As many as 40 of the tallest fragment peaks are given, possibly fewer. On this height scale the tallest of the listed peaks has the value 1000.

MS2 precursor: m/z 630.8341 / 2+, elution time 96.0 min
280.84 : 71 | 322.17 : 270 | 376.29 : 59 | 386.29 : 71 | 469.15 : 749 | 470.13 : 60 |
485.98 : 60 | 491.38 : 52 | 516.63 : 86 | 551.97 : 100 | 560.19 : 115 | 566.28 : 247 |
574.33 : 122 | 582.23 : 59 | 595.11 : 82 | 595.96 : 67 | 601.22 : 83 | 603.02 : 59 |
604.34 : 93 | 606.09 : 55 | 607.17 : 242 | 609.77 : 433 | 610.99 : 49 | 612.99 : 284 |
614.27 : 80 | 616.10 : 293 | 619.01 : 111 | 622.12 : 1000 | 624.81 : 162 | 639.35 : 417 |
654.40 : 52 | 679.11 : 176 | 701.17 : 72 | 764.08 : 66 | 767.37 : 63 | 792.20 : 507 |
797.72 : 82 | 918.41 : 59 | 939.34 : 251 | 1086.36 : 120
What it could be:
  (tmt)-LC(triox)QGLFFR | good
Error: +0.1 ppm
Intensity explained: 40%
Bonds covered: 7 of 7
Protein: Hypoxia up-regulated protein 1 (Hyou1, Q9JKR6)
Protein positions: 804-811
Organism: Mus musculus
Peak annotations:
y3 469.15
b5 792.20
y5 639.35
y2 322.17
b6 939.34
b4 679.11
b7 1086.36
b3-H2O 604.34
y6 767.37
y3+i 470.13
y7 918.41
y4 582.23

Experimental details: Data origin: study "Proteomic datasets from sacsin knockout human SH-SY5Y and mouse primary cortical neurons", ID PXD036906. The sample was prepared from Mus musculus. Protein cleavage by trypsin. The fragments were produced by CID. Fragment masses are of low resolution, good to about 0.5 m/z.